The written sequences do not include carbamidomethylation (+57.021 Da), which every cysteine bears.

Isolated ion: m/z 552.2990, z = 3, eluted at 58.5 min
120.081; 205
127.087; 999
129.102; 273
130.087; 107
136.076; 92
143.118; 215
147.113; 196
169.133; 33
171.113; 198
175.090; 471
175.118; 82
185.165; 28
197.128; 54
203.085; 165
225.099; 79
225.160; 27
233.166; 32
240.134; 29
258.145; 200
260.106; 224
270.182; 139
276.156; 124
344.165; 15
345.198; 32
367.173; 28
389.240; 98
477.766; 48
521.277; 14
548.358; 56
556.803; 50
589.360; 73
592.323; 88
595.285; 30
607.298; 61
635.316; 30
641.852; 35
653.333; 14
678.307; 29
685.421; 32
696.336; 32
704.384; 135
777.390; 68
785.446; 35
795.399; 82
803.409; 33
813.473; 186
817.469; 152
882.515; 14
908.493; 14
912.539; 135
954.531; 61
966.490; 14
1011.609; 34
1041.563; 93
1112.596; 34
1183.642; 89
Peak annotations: 147.113 [y1]; 276.156 [y2]; 389.240 [y3]; 589.360 [y5]; 704.384 [y6]; 817.469 [y7]; 954.531 [y8]; 477.766 [y8(2+)]; 1041.563 [y9]; 521.277 [y9(2+)]; 1112.596 [y10]; 556.803 [y10(2+)]; 1183.642 [y11]; 592.323 [y11(2+)]; 641.852 [y12(2+)]; 203.085 [b2]; 260.106 [b3]; 129.102 [y1-18]; 130.087 [y1-17]; 258.145 [y2-18]; 175.090 [a2]; 143.118 [int. GL-28]; 171.113 [int. GL]; 225.099 [int. SH]; 270.182 [int. GLV]; 367.173 [int. AASH]
Assignment: AMGLVAASHLDTVLEK (confidence 99%)
Mods: none
Calculated monoisotopic mass: 1653.8760 Da
Matched intensity: 57%
Bond coverage: 13 of 15
Probable co-eluting peptide: GGVDTEGHPVM[+15.9949]VVVGAHFLLR [z=4] - 175.118 [y1]; 548.358 [y4]; 685.421 [y5]; 813.473 [y7]; 912.539 [y8]; 1011.609 [y9]

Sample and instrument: Species sampled: Arabidopsis thaliana. The sample: strain: Col-0; material: roots; treatment: naphthyl acetic acid; dose: 5 µM; time: 3 days after treatment (17 days growth); medium: 0.3x Murashige and Skoog, 1% sucrose, liquid; extract: anti-GFP co-immunoprecipitation of crosslinked microsomes. Cleavage enzyme: trypsin. The instrument used was Q Exactive.